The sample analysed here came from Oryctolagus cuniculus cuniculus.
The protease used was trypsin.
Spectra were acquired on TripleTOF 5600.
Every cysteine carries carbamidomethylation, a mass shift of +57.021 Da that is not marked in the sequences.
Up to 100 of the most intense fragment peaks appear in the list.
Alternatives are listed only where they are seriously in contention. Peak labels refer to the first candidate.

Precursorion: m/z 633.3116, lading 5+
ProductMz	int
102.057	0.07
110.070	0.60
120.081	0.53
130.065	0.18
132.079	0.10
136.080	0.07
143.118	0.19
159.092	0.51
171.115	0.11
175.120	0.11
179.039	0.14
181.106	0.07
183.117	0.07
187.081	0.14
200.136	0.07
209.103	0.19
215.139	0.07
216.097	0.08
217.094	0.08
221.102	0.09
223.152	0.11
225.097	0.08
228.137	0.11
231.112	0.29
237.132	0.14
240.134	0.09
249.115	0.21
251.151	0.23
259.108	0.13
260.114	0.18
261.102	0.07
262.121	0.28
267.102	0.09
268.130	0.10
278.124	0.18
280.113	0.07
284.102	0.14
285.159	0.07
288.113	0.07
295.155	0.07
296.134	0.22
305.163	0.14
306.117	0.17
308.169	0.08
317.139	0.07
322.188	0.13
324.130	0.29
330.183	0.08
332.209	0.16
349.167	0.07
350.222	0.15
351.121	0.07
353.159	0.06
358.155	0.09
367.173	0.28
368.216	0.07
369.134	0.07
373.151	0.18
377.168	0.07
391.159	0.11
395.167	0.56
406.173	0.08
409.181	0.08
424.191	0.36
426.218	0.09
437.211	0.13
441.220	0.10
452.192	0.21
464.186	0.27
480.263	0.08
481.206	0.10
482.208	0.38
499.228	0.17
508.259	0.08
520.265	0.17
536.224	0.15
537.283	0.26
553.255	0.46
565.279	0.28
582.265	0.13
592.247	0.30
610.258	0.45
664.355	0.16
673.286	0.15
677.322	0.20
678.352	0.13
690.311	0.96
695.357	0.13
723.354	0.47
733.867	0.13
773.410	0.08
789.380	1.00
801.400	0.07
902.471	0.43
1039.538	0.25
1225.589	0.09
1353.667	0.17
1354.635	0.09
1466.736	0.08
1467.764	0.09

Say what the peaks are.
110.070 imm(H)
120.081 imm(F)
143.118 GL-CO internal
159.092 imm(W)
171.115 GL internal
175.120 y1+
209.103 AH internal
216.097 SQ internal
225.097 HS internal
251.151 HL internal
262.121 FN internal
278.124 AHS-H2O internal
296.134 AHS internal
305.163 y2-NH3+
308.169 VHA internal
322.188 y2+
324.130 DAH internal
353.159 HSQ internal
367.173 a4+
369.134 HAC internal
373.151 EFN-H2O internal
391.159 EFN internal
395.167 b4+
424.191 AHSQ internal
437.211 GEHL internal
464.186 b5-H2O+
482.208 b5+
520.265 y8++
536.224 y4-NH3+
553.255 y4+
582.265 a6+
592.247 b6-H2O+
610.258 b6+
673.286 y5-NH3+
677.322 y12++
690.311 y5+
723.354 b7+
733.867 y13++
789.380 y6+
902.471 y7+
1039.538 y8+
1225.589 y10+
1353.667 y12+
1466.736 y13+

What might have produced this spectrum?
  ADAHSQIWNGLEFNLLGAGEHLVHACFR | 0.95

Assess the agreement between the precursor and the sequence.
The calculated value is m/z 633.3124, and the resulting error is -1.2 ppm.

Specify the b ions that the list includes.
b4, b5, b6 and b7.

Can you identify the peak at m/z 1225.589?
The m/z 1225.589 peak is y10+, meaning the last 10 residues (GEHLVHACFR), charge 1+.